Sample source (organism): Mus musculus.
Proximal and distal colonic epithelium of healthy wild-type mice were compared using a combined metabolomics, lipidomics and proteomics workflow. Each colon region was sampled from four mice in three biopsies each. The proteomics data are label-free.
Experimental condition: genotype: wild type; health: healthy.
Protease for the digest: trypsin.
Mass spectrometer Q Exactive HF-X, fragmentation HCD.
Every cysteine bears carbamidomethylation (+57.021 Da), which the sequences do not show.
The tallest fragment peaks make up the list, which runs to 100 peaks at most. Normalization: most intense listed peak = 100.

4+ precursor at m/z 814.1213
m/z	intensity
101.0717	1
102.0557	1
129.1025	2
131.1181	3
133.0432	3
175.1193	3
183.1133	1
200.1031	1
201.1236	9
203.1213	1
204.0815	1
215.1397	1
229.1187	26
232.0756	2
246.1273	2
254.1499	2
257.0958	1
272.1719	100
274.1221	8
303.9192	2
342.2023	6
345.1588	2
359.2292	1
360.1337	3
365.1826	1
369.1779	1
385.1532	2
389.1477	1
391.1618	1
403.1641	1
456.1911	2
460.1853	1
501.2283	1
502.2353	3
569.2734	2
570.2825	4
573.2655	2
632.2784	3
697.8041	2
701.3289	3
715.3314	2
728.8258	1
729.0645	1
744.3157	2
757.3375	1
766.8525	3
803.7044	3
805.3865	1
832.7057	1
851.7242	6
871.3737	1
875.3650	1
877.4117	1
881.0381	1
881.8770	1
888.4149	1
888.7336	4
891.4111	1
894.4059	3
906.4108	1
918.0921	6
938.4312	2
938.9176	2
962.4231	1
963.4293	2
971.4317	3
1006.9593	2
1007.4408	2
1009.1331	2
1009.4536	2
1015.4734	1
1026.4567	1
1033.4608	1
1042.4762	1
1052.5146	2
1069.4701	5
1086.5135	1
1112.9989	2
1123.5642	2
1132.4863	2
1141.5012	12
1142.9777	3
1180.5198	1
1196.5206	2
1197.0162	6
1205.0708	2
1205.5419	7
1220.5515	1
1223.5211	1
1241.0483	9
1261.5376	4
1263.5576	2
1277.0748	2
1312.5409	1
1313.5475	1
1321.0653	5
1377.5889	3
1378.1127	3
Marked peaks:
- 175.1193: y1 +R
- 272.1719: y2 +P
- 1015.4734: y9
- 1086.5135: y10 +A
- 766.8525: y14++
- 881.8770: y16++ +DD
- 1006.9593: y18++ +HL
- 1042.4762: y19++ +A
- 1205.0708: y22++ +PDL
- 803.7044: y22+++
- 832.7057: y23+++ +S
- 1277.0748: y24++ +G
- 851.7242: y24+++
- 894.4059: y25+++ +Q
- 918.0921: y26+++ +A
- 971.4317: y27+++ +C
- 728.8258: y27++++
- 1009.1331: y28+++ +L
- 229.1187: b2 +VE
- 342.2023: b3 +L
- 502.2353: b4 +C
- 573.2655: b5 +A
- 701.3289: b6 +Q
- 938.4312: b18++
- 1069.4701: y10-NH3
- 1033.4608: y19-H2O++
- 1196.5206: y22-NH3++
- 201.1236: a2
- 200.1031: internal-AQ
- 204.0815: internal-CA-CO
- 232.0756: internal-CA
- 246.1273: internal-LC-CO
- 274.1221: internal-LC
- 345.1588: internal-LCA
- 360.1337: internal-CAQ
- 385.1532: internal-ELC-H2O
- 403.1641: internal-ELC
- 501.2283: internal-KEQD
- 101.0717: imm Q
- 102.0557: imm E
- 133.0432: imm C(cam)
Putative IDs:
  VELCAQGSPDLAHLDDGPYEAGGEKEQDPR - 0.99
Molecular formula: C136H209N39O52S | Intensity explained: 64% | Bonds covered: 16 of 29 | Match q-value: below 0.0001 | Source protein: Integrin alpha-7 (Itga7, Q61738) | Protein positions: 228-257 | Protein's organism: Mus musculus